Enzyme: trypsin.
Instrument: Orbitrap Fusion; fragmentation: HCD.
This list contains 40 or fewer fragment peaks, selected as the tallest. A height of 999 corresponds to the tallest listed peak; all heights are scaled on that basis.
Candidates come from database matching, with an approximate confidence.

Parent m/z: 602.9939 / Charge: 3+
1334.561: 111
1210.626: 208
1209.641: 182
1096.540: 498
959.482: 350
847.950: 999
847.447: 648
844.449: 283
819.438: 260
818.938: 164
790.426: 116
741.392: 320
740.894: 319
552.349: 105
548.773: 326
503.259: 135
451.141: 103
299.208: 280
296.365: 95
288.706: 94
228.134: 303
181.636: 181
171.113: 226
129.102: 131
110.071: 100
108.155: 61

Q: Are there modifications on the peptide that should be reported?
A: The answer is no.

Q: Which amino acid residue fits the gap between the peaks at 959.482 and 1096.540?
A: Difference 137.058, in line with histidine (H) (residue mass 137.059).

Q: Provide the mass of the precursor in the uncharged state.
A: From (m/z − 1.00728) × 3 we get 1805.960 Da.

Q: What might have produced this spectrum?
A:
- IGGVGLTIHDELVAQER - 99%

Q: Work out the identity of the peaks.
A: H immonium (110.071), b2 (171.113), b3 (228.134), y4 (503.259), y9++ (548.773), y13++ (740.894), y13++ M+1 (741.392), y14++ (790.426), y15++ (818.938), y15++ M+1 (819.438), y7 (844.449), y16++ (847.447), y16++ M+1 (847.950), y8 (959.482), y9 (1096.540)

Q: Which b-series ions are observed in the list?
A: b2 and b3.

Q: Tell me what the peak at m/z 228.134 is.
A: The peak at m/z 228.134 is assigned to b3, which represents the first 3 residues (IGG), charge 1+.

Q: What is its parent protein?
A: Syntaxin-61 (SYP61, Q946Y7), residues 173 to 189 (not unique: other genes encoding it, 2).